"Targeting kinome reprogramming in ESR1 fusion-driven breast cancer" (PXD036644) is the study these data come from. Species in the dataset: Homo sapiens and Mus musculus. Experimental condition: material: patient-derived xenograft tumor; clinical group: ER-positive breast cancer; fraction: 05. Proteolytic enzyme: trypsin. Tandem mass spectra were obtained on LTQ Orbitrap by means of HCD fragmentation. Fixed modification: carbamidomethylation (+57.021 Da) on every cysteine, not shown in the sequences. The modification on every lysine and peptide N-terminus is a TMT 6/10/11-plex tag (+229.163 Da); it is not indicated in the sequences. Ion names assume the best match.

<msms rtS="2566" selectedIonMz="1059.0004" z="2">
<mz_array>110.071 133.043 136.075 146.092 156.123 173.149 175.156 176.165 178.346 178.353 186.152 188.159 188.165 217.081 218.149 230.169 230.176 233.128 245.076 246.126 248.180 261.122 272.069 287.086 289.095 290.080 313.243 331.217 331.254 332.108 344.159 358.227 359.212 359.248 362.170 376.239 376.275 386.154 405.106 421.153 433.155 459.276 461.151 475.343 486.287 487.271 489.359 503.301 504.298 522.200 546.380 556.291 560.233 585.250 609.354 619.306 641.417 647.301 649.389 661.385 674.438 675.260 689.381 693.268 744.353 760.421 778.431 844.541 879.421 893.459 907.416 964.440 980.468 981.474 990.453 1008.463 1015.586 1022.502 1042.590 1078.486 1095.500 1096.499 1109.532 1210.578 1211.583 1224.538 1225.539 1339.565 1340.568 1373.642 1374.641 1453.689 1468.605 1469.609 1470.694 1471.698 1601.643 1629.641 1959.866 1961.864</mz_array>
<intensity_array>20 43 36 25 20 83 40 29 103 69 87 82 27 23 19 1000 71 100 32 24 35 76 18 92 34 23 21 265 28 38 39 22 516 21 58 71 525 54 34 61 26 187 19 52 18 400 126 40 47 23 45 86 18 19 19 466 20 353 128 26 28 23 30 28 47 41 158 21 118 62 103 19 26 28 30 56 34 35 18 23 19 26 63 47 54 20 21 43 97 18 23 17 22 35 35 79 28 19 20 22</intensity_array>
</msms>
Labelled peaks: 230.169 (cleaved tag) | 376.275 (y1) | 359.212 (b1) | 619.306 (a3) | 487.271 (b2) | 647.301 (b3) | 331.217 (a1) | 459.276 (a2) | 778.431 (y4) | 649.389 (y3) | 489.359 (y2) | 879.421 (a5) | 907.416 (b5) | 233.128 (int PY-28) | 261.122 (int PY) | 1109.532 (y7) | 893.459 (y5) | 421.153 (int CPY) | 362.170 (int PYT) | 1008.463 (b6) | 1211.583 (y8 M+1) | 1210.578 (y8) | 744.353 (b4) | 133.043 (Imm-C(cam)) | 1339.565 (b9) | 760.421 (y4-18) | 344.159 (int PYT-18) | 332.108 (int SED) | 136.075 (Imm-Y) | 1469.609 (b10 M+1) | 1470.694 (y10) | 1022.502 (y6) | 289.095 (int QC) | 405.106 (int DEC) | 245.076 (int ED) | 990.453 (b6-18) | 693.268 (int PYTSED) | 981.474 (a6 M+1) | 433.155 (int TSED) | 980.468 (a6) | 522.200 (int CPYT) | 290.080 (int EC) | 217.081 (int SE) | 1374.641 (y9 M+1) | 1468.605 (b10) | 359.248 (y1-17) | 1225.539 (b8 M+1) | 1224.538 (b8) | 461.151 (int SEDE) | 1095.500 (b7) | 272.069 (int EC-18) | 1373.642 (y9)
Top candidate: EQCPYTSEDECIK
Match confidence: secure, 99%
Alternatives: nothing close
Modified residues: only the fixed ones
Formula: C83[13C]8H143N19[15N]2O32S2
Calculated mass: 2115.9859 Da
Explained intensity: 75%
Cleavages seen: 12 of 12
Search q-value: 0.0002
Protein's organism: Homo sapiens
Precursor neutral mass: 2115.986 Da
Residues the ladder does not order: none